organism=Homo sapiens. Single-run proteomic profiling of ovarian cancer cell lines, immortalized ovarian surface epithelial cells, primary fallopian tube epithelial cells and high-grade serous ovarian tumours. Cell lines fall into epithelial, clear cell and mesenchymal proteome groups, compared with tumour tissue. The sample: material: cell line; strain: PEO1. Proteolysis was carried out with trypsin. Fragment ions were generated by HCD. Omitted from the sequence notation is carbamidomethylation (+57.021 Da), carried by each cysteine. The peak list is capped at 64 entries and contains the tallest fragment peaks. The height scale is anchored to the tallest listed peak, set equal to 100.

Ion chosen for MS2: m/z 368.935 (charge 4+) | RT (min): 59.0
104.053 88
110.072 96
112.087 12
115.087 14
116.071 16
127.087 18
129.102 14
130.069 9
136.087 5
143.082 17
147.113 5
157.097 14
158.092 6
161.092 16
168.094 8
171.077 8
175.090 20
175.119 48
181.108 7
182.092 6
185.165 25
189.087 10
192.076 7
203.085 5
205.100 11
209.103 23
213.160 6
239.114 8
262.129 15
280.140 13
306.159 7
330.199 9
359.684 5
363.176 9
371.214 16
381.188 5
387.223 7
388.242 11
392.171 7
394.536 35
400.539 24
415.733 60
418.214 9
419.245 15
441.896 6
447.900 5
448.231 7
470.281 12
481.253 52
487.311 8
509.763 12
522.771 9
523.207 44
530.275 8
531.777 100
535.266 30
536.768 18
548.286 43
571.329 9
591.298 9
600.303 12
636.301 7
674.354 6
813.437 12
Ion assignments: {"y1": 175.119, "y3": 388.242, "y4": 487.311, "y6++": 330.199, "y7++": 387.223, "y8++": 415.733, "y9++": 481.253, "y10++": 531.777, "y11++": 600.303, "y11+++": 400.539, "y13+++": 447.900, "b2": 203.085, "y1-NH3": 158.092, "y3-NH3": 371.214, "y4-NH3": 470.281, "y5-NH3": 571.329, "y8-NH3": 813.437, "y10-H2O++": 522.771, "y11-H2O++": 591.298, "a2": 175.090, "int AA-CO": 115.087, "int VG-CO": 129.102, "int AA": 143.082, "int VG": 157.097, "int AH-CO": 181.108, "int AH": 209.103, "int HT": 239.114, "int AAH": 280.140, "int AAHT": 381.188, "Imm-M": 104.053, "Imm-H": 110.072, "Imm-R-NH3": 112.087, "y13+++ 13C": 448.231}
Call: MAAHTMGNATVGRR (confidence 0.99)
PTMs: none; Formula: C58H101N23O18S2; Taxon: Homo sapiens